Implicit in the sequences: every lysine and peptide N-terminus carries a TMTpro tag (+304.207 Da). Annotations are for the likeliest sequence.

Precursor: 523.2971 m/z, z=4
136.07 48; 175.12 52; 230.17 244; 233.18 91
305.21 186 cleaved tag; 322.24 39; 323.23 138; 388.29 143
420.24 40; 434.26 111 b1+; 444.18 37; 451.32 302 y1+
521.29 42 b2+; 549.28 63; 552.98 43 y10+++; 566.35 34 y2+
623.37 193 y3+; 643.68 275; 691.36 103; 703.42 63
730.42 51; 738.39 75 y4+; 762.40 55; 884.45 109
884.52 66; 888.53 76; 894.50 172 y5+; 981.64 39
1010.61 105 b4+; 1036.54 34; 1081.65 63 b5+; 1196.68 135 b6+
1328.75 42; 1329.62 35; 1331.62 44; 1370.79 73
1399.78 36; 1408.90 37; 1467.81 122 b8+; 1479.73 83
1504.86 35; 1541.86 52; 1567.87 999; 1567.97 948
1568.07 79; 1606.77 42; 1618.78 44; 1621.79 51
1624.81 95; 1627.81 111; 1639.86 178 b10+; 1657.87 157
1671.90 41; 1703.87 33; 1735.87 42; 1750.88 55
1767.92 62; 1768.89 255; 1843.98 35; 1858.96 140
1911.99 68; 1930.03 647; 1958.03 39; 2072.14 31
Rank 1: ESGKADRDGDK
Posterior probability: 99%
Theoretical neutral mass: 2089.1585 Da; Protein match: Cytoplasmic dynein 1 heavy chain 1 (Dync1h1, Q9JHU4); Residues whose order the peaks leave open: G3-K4

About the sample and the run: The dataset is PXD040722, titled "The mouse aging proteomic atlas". Source species: Mus musculus. Recorded for this sample: strain: C57BL/6J; genotype: wild type; mixed in run: ages 6, 15, 24 and 30 months. Proteolytic enzyme: trypsin. What were the spectra measured on? Orbitrap Fusion Lumos.